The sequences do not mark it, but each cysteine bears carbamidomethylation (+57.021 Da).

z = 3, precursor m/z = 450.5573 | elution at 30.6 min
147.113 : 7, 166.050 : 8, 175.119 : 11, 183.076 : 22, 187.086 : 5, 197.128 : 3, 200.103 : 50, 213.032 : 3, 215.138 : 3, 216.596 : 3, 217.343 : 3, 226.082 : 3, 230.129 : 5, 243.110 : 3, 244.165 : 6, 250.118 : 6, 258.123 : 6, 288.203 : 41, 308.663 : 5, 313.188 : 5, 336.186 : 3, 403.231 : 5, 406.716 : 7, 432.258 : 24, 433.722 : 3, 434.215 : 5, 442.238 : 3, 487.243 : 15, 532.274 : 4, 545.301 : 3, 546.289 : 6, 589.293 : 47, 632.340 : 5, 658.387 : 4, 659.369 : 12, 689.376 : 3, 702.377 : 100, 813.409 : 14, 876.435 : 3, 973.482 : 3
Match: NYVPEDEDLKK
Conf.: 65%
Also possible: QREEM[Oxidation]LEEIR as its M+1 isotope - 10%; anything else - 25%
Precursor neutral mass: 1348.650 Da
What each peak is for the leading candidate: y8++ 487.243 | y1 147.113 | a2 250.118 | y8 973.482 | y7 876.435

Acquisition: In terms of species, the sample is from Bos taurus. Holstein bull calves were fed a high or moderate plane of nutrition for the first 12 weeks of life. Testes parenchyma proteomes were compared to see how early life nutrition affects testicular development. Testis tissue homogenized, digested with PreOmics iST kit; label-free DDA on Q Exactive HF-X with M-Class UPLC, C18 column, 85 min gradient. Sample details: material: testes parenchyma. Digestion enzyme: trypsin. Ion dissociation was performed by HCD.